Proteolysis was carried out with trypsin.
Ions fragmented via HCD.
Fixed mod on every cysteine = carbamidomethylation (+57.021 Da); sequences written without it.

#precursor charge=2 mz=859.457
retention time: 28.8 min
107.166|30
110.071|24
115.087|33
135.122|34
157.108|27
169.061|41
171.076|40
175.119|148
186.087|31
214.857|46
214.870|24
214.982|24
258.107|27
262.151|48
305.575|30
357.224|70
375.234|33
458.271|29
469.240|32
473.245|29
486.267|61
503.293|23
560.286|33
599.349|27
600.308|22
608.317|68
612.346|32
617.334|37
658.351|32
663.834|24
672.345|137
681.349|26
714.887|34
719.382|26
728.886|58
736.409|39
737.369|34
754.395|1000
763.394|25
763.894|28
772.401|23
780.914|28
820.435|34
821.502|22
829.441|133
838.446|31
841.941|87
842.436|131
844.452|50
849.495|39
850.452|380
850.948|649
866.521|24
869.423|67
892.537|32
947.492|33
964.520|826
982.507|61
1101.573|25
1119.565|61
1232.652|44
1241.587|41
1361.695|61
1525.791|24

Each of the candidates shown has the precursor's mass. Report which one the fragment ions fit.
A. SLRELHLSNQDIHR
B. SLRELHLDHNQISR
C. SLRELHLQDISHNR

SLRELHLDHNQISR, choice B. Count the b and y ions that match: 14 for A, 24 for B and 14 for C.

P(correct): 0.99
Ions assigned: 110.071 (imm H), 157.108 (y1-H2O), 175.119 (y1), 262.151 (y2), 357.224 (b3), 375.234 (y3), 458.271 (a4), 469.240 (b4-NH3), 486.267 (b4), 503.293 (y4), 560.286 (y9^2), 599.349 (b5), 600.308 (y5-NH3), 608.317 (b10^2), 617.334 (y5), 663.834 (b11-NH3^2), 672.345 (b11^2), 681.349 (y11^2), 719.382 (b6-NH3), 728.886 (b12^2), 736.409 (b6), 737.369 (y6-NH3), 754.395 (y6), 763.394 (b13-H2O^2), 763.894 (b13-NH3^2), 772.401 (b13^2), 821.502 (a7), 849.495 (b7), 850.452 (p-H2O^2), 850.948 (p-NH3^2), 869.423 (y7), 947.492 (b8-NH3), 964.520 (b8), 982.507 (y8), 1101.573 (b9), 1119.565 (y9), 1232.652 (y10), 1361.695 (y11), 1525.791 (b13-H2O)